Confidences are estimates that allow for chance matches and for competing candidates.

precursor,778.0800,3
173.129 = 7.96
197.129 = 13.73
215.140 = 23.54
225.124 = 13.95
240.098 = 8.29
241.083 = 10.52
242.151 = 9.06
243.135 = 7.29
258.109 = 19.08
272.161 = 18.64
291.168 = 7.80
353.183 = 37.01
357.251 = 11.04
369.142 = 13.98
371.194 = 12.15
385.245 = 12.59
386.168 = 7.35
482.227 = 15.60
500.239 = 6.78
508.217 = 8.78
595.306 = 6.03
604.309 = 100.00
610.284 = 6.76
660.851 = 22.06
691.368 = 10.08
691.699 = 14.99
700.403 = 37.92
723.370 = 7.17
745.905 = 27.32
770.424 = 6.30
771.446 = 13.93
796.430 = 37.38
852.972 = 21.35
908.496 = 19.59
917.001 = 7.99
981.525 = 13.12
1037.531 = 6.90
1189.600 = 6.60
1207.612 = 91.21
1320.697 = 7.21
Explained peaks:
y3: 291.168
y7: 700.403
y8: 771.446
y9: 908.496
y12: 1207.612
y12^2: 604.309
y13: 1320.697
y13^2: 660.851
y15^2: 745.905
y16^2: 796.430
y17^2: 852.972
y18^2: 917.001
y19^2: 981.525
b2: 243.135
b3: 371.194
b4: 500.239
y12-H2O: 1189.600
y12-H2O^2: 595.306
b2-H2O: 225.124
b3-H2O: 353.183
b4-H2O: 482.227
b5-H2O: 610.284
b6-H2O: 723.370
a2: 215.140
int QE-H2O: 240.098
int LQ: 242.151
int QE: 258.109
int LTG: 272.161
int LTGL: 385.245
int QEQ: 386.168
int PSDHA: 508.217
Possible sequences:
1) ELQEQLTGLIPSDHAPLAQGSK (99%)
Mods: none
Formula: C101H166N28O35
Theoretical neutral mass: 2331.2070 Da
Share of listed intensity explained: 87%
Cleavages seen: 12 of 21
Source protein: RUN domain-containing protein 3A (RUNDC3A, Q59EK9)
Precursor neutral mass: 2331.218 Da

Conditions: Source organism: Homo sapiens. Dissociation method: HCD.